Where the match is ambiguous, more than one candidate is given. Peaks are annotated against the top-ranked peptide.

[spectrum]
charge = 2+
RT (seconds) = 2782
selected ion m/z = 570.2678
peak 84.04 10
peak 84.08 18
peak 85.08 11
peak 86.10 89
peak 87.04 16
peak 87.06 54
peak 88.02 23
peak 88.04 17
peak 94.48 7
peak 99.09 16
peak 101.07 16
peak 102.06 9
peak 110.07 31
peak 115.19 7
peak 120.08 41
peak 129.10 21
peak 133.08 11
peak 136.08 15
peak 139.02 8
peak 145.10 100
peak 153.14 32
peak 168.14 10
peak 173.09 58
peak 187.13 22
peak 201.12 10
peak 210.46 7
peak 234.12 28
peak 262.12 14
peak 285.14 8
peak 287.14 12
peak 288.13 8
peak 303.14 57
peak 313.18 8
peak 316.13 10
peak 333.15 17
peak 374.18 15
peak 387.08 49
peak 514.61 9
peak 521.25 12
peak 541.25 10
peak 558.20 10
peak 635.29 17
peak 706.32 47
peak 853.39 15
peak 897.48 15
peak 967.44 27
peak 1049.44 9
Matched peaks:
imm. N 87.06
imm. H 110.07
imm. F 120.08
a(2) 145.10
b(2) 173.09
NF-CO internal 234.12
NF internal 262.12
y(2)-H2O 285.14
b(3) 287.14
y(2) 303.14
ANF internal 333.15
y(3) 374.18
y(4) 521.25
y(5) 635.29
y(6) 706.32
y(7) 853.39
y(8) 967.44
Likeliest peptide: TANFANFAHF
ID confidence: very high, 99%
PTMs: none; Elemental formula: C54H70N14O14; Calculated mass: 1138.5196 Da; Matched intensity: 52%; Cleavages seen: 7 of 9; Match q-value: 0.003

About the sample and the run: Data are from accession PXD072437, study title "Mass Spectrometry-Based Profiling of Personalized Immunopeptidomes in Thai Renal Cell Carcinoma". The sample comes from Homo sapiens. Recorded for this sample: material: kidney tumour tissue; clinical group: renal cell carcinoma; extract: HLA class I immunopeptides (W6/32 immunoprecipitation); fraction: 7. Which protease was used? None; the peptides were measured undigested. Measured on Q Exactive HF.